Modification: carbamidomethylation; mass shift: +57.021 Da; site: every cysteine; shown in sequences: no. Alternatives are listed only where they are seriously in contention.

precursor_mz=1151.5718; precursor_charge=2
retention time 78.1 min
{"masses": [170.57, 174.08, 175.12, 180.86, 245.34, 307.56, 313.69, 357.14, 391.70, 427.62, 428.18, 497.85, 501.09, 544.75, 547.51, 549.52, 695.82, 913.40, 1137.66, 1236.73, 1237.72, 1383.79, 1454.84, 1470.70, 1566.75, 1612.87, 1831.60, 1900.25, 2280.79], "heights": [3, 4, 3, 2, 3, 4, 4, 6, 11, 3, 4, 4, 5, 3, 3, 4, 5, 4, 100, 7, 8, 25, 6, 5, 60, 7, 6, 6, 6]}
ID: MSDPSGDASAFVPPATVLLEAAR (0.60); else another sequence or form (0.40)
Observed mass: 2301.129 Da
Interpreted peaks: {"175.12": "y1+", "357.14": "DPSG internal", "428.18": "PSGDA internal", "1137.66": "y11+", "1236.73": "y12+", "1383.79": "y13+", "1454.84": "y14+"}

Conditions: Material from Schistosoma mansoni was analysed. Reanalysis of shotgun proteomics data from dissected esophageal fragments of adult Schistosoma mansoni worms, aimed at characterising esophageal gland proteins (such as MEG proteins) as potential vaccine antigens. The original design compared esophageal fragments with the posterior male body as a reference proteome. The sample: material: esophageal fragment of adult worm; time: adult, 45 days after mouse infection. Digestion protease: trypsin. The data come from Q Exactive HF.